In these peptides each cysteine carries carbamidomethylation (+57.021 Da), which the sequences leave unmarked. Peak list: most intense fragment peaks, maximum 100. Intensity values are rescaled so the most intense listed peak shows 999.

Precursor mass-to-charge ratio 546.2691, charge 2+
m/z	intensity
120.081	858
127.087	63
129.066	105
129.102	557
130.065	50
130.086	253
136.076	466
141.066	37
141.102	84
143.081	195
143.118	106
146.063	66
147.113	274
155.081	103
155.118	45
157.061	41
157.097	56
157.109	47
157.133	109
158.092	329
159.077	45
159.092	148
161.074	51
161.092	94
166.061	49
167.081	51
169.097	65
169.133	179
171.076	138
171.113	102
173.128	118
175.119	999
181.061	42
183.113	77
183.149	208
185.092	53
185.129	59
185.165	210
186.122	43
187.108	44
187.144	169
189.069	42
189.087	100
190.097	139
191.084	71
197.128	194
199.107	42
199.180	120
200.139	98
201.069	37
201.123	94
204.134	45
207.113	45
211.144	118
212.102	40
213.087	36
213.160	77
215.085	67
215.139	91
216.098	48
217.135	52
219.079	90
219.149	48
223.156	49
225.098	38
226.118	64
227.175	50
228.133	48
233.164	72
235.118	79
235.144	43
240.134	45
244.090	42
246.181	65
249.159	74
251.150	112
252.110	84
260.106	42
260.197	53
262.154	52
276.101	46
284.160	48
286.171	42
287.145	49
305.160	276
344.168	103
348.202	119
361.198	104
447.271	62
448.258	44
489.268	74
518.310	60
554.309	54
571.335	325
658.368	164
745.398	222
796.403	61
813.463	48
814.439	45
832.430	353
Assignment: AGMSSSPIWR
Est. probability: 0.95
Other contenders: none
Elemental formula: C47H74N14O14S
Calculated monoisotopic mass: 1090.5230 Da
Cleavages seen: 7 of 9
Precursor neutral mass: 1090.524 Da
Annotation: 175.119 = y1 | 361.198 = y2 | 571.335 = y4 | 658.368 = y5 | 745.398 = y6 | 832.430 = y7 | 129.066 = b2 | 260.106 = b3 | 157.109 = y1-H2O | 158.092 = y1-NH3 | 344.168 = y2-NH3 | 554.309 = y4-NH3 | 276.101 = int. GMS | 159.092 = immonium W

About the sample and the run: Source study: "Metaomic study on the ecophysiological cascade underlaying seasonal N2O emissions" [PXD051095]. The sample: organism: wastewater treatment plant microbial community; extract: total protein, tryptic peptides. Peptides were generated by digestion with trypsin. These are HCD spectra acquired on Q Exactive Plus.